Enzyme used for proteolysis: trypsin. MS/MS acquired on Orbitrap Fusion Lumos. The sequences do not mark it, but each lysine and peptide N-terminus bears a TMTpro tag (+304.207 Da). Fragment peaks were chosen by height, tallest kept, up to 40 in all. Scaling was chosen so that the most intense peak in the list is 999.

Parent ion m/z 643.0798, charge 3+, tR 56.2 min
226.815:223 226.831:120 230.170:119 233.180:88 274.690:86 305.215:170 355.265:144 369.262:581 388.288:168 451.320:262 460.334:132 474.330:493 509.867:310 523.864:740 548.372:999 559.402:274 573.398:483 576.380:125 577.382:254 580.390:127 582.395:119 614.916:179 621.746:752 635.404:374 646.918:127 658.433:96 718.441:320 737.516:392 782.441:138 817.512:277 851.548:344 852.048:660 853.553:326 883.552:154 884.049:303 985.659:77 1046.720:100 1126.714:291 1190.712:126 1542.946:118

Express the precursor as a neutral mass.
With 1.00728 as the proton mass, (m/z − 1.00728) × 3 = 1926.218 Da.

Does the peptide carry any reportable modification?
Yep: oxidation on M6.

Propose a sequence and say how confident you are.
KPLVVM(ox)SPK
Assignment confidence: high, 99%

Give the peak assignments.
y_2 2+ 274.69, cleaved tag 305.22, b_1 2+ 369.26, y_1 451.32, b_3 2+ 474.33, b_4 2+ 523.86, y_2 548.37, b_5 2+ 573.40, precursor-CH4SO 3+ 621.75, y_3 635.40, b_6 2+ 646.92, y_4-CH4SO 718.44, b_1 737.52, y_4 782.44, y_5-CH4SO 817.51, b_4 1046.72, y_8-CH4SO 1126.71, y_8 1190.71

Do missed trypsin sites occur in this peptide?
No site was missed.

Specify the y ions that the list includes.
y1, y2, y3, y4 and y8.

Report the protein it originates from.
oxoglutarate dehydrogenase (succinyl-transferring) (sucA, Q6MJP2), residues 739 to 747.